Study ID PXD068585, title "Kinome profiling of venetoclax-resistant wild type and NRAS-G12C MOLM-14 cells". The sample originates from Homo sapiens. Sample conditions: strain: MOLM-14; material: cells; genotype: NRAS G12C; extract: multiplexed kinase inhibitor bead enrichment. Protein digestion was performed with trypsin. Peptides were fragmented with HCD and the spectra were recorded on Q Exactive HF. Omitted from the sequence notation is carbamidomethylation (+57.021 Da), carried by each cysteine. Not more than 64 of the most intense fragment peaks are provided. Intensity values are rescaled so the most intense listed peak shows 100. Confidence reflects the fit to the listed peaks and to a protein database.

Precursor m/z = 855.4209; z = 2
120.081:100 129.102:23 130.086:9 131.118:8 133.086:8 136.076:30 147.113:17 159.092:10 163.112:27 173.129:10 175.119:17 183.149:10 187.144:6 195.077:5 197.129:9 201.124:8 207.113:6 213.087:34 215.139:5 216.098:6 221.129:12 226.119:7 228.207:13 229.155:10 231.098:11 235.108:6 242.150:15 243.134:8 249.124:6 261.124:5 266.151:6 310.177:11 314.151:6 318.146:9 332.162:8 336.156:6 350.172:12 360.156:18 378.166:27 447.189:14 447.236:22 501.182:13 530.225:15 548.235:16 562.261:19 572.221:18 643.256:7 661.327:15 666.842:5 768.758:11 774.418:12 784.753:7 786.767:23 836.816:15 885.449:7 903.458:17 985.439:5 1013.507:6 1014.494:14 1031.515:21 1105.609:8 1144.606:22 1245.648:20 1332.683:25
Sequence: (+42.01)-STFSTLQELVDHYK, fairly confident
Mods: acetylation on the N-terminus | Theoretical neutral mass: 1708.8308 Da | Precursor mass error: -2.1 ppm | Bond coverage: 12 of 13 | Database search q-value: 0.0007 | From protein: Tyrosine-protein kinase HCK (HCK, P08631) | Protein's organism: Homo sapiens | Neutral mass: 1708.827 Da | Order not shown by the fragments: S1-T2
Peak annotations:
120.081 100 F immonium
129.102 23 y1-H2O
130.086 9 y1-NH3
131.118 8 n/a
133.086 8 n/a
136.076 30 Y immonium
147.113 17 y1
159.092 10 n/a
163.112 27 n/a
173.129 10 n/a
175.119 17 n/a
183.149 10 n/a
187.144 6 int. TL-CO
195.077 5 n/a
197.129 9 int. TL-H2O
201.124 8 n/a
207.113 6 int. FS-CO
213.087 34 b2-H2O
215.139 5 int. TL
216.098 6 n/a
221.129 12 int. TF-CO
226.119 7 n/a
228.207 13 n/a
229.155 10 n/a
231.098 11 b2
235.108 6 int. FS
242.150 15 int. LQ
243.134 8 int. EL
249.124 6 int. TF
261.124 5 n/a
266.151 6 n/a
310.177 11 y2
314.151 6 n/a
318.146 9 int. TFS-H2O
332.162 8 n/a
336.156 6 int. TFS
350.172 12 a3
360.156 18 b3-H2O
378.166 27 b3
447.189 14 b4-H2O
447.236 22 y3
501.182 13 n/a
530.225 15 n/a
548.235 16 b5-H2O
562.261 19 y4
572.221 18 n/a
643.256 7 n/a
661.327 15 y5
666.842 5 y11++
768.758 11 n/a
774.418 12 y6
784.753 7 n/a
786.767 23 n/a
836.816 15 n/a
885.449 7 y7-H2O
903.458 17 y7
985.439 5 n/a
1013.507 6 y8-H2O
1014.494 14 y8-NH3
1031.515 21 y8
1105.609 8 n/a
1144.606 22 y9
1245.648 20 y10
1332.683 25 y11